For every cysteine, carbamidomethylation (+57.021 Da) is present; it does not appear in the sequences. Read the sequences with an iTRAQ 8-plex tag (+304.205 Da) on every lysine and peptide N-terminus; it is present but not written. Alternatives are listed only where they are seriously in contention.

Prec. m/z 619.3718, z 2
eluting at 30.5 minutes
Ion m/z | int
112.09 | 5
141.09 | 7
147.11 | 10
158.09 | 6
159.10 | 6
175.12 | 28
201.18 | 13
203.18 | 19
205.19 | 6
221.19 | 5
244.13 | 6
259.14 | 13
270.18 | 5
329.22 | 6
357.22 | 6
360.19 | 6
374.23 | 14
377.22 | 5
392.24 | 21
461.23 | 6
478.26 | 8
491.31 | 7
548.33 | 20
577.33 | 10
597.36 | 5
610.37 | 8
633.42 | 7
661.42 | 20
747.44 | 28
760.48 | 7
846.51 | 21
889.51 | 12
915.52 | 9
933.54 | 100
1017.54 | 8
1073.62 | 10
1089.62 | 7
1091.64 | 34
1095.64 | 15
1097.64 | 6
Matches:
1. SVGIVTTTR 0.99
Modified residues: only the fixed ones | Formula: C46[13C]7H96N15[15N]O17 | Error: -4.4 ppm | Explained intensity: 43% | Precursor neutral mass: 1236.729 Da | Order not shown by the fragments: none
Identified fragments: 112.09 is immonium R-NH3; 158.09 is y1-NH3+; 175.12 is y1+; 259.14 is y2-NH3+; 270.18 is internal-VGI; 360.19 is y3-NH3+; 377.22 is y3+; 392.24 is b1+; 461.23 is y4-NH3+; 478.26 is y4+; 491.31 is b2+; 548.33 is b3+; 577.33 is y5+; 610.37 is parent-H2O++; 633.42 is a4+; 661.42 is b4+; 747.44 is y7+; 760.48 is b5+; 846.51 is y8+

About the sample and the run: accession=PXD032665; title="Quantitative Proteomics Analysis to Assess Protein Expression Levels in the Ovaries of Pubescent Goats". In terms of species, the sample is from Capra hircus. The sample: strain: Anhui white goat; material: ovary; itraq mix: prepubertal and pubertal ovaries. Digestion was done with trypsin. The instrument in this experiment was Q Exactive HF.